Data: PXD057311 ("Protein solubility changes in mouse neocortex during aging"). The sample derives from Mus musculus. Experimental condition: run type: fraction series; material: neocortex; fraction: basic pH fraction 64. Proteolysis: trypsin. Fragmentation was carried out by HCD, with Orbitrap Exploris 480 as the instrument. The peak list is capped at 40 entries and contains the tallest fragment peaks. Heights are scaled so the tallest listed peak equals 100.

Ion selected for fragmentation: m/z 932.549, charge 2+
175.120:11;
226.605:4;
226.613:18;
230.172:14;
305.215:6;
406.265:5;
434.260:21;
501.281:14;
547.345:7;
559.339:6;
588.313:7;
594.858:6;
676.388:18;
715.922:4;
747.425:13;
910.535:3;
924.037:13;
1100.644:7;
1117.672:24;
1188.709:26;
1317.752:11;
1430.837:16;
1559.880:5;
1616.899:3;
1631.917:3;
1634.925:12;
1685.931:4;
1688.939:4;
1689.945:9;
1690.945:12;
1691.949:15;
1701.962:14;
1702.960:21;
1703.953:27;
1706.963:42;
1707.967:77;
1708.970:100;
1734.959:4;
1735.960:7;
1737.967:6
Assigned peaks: 175.120 [y1], 305.215 [whole tag], 406.265 [a1], 434.260 [b1], 501.281 [y5], 547.345 [b2], 559.339 [y8²⁺], 588.313 [y6], 594.858 [y9²⁺], 676.388 [b3], 715.922 [y11²⁺], 747.425 [b4], 924.037 [prec-NH3²⁺], 1100.644 [y8-NH3], 1117.672 [y8], 1188.709 [y9], 1317.752 [y10], 1430.837 [y11]
Sequence: [TMTpro]-EIEAPK[TMTpro]SPGTAR
P(correct): 0.99
Runners-up: none
Mods: a TMTpro tag on the N-terminus and a TMTpro tag on K6; Molecular formula: C69[13C]14H140N18[15N]4O25; Calculated monoisotopic mass: 1863.0711 Da; Intensity explained: 35%; Bonds covered: 7 of 11; Protein: Synaptojanin-1 (Synj1, Q8CHC4); Precursor neutral mass: 1863.083 Da